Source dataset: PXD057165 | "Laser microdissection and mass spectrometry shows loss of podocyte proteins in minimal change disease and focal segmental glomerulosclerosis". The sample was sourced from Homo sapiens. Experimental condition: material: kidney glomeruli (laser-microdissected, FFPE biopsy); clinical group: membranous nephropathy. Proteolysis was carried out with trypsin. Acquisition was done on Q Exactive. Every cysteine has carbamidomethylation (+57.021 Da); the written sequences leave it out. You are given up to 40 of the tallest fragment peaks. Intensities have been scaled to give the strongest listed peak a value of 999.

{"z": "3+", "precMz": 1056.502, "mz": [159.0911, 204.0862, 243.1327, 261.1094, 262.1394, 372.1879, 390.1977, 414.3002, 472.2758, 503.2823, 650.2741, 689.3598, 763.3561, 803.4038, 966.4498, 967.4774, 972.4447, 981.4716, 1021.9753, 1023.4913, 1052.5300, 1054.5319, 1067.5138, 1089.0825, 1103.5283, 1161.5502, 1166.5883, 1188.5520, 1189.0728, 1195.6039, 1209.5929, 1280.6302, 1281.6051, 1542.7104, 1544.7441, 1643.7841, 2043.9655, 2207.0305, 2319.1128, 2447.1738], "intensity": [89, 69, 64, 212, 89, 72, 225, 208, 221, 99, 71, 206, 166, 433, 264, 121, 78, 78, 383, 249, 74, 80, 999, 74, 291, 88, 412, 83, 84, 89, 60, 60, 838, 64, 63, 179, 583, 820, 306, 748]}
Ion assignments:
y2: 262.14
y3: 390.20
y4: 503.28
y5: 689.36
y6: 803.40
y8: 1067.51
y9: 1166.59
y10: 1281.61
y12: 1542.71
y3-H2O: 372.19
y12-NH3(2+): 763.36
Imm-W: 159.09
Top candidate: PPGHSAPDMVYLGAMTNFDVTYNWIQDK, probability 90%
Intensity explained: 39% | Backbone bonds with an ion: 9 of 27 | From protein: Endoplasmic reticulum resident protein 44 (ERP44, Q9BS26) | Location: 213-240 | Residues the ladder does not order: P1-T16, N17-F18, T21-Y22, D27-K28